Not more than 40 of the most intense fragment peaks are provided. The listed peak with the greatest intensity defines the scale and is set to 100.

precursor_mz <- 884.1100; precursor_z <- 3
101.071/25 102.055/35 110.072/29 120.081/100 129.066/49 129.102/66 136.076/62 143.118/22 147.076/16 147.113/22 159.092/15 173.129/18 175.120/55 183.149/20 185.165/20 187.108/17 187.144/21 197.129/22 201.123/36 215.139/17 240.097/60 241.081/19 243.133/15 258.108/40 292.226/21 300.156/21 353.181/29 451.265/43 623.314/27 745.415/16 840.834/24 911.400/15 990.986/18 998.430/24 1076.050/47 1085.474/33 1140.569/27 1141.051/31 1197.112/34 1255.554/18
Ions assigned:
175.120  y(1) +R
451.265  y(3) +YI
623.314  y(5) +GD
911.400  y(7) +C(cam)Q
998.430  y(8) +S
1085.474  y(9) +S
1255.554  y(11) +GL
990.986  y(17)²⁺
1076.050  y(19)²⁺ +GL
1140.569  y(20)²⁺ +E
1197.112  y(21)²⁺ +L
258.108  b(2) +EQ
240.097  b(2)-H2O
241.081  b(2)-NH3
353.181  b(3)-H2O
102.055  a(1)
173.129  LS-CO internal
201.123  LS internal
215.139  LE-CO internal
243.133  LE internal
300.156  LEG internal
101.071  immonium Q
136.076  immonium Y
Leading candidate: EQLEGLLERVEVGLSSC(cam)QGDYIR - secure
Mods: carbamidomethylation on C17 | Bonds covered: 11 of 22 | Source protein: Pre-mRNA-splicing factor ATP-dependent RNA helicase DHX16 (DHX16, O60231) | Location: 916-938 | Protein's organism: Homo sapiens | Observed mass: 2649.308 Da

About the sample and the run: The sample material stems from Homo sapiens. Experimental condition: material: peripheral blood mononuclear cells; treatment: untreated control; extract: nuclear proteins; method: Q Exactive LC-MS/MS. The peptides come from proteins digested with trypsin. MS/MS fragmentation: HCD.